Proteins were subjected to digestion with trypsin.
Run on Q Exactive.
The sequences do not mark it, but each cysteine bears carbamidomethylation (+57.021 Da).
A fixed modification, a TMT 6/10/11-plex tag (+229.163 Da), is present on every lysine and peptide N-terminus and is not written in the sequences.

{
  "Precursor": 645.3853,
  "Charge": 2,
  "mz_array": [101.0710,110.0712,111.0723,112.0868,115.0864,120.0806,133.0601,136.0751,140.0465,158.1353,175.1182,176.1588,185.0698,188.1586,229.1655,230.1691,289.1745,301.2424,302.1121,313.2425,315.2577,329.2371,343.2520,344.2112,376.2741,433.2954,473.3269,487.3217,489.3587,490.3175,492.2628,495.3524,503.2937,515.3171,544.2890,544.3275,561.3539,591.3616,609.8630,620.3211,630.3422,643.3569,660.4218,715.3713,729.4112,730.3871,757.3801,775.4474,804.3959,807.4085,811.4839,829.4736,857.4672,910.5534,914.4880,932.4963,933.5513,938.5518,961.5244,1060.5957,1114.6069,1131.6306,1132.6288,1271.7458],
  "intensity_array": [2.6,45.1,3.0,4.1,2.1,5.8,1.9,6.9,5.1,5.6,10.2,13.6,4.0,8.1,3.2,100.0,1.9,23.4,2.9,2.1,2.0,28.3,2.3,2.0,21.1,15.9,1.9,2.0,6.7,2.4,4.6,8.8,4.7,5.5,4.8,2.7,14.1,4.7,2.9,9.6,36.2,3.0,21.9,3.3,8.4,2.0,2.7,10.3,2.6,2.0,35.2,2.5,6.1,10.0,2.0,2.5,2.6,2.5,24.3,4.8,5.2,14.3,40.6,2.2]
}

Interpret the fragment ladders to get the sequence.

Precursor neutral mass is 1288.756 Da (m/z 645.3853, charge state 2+).

For the y series, read from the C-terminus and start from water plus a proton (19.018):
y1 376.2741: +357.2563 = K(+229.16)
y2 433.2954: +57.0213 = G
y3 561.3539: +128.0585 = Q
y4 660.4218: +99.0679 = V
y5 775.4474: +115.0256 = D
y6 961.5244: +186.0770 = W
How far from the last y ion to MH+? 328.24 = V with the terminal +229.16

b ions, from the N-terminus, starting at a proton (1.007):
b1 329.2371: +328.2298 = V with the terminal +229.16
b2 515.3171: +186.0800 = W
b3 630.3422: +115.0251 = D
b4 729.4112: +99.0690 = V
b5 857.4672: +128.0560 = Q
b6 914.4880: +57.0208 = G
Last b ion to MH+ minus water: 357.26 = K(+229.16)

So the match is VWDVQGK, and its mass works out to 1288.755 Da.

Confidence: 99%
Identified fragments: y1 at 376.2741 | y2 at 433.2954 | y3 at 561.3539 | y4 at 660.4218 | y5 at 775.4474 | y6 at 961.5244 | b1 at 329.2371 | b2 at 515.3171 | b3 at 630.3422 | b4 at 729.4112 | b5 at 857.4672 | b6 at 914.4880 | y3-NH3 at 544.3275 | a1 at 301.2424 | a2 at 487.3217 | a5 at 829.4736 | imm(Q) at 101.0710 | tag ion at 230.1691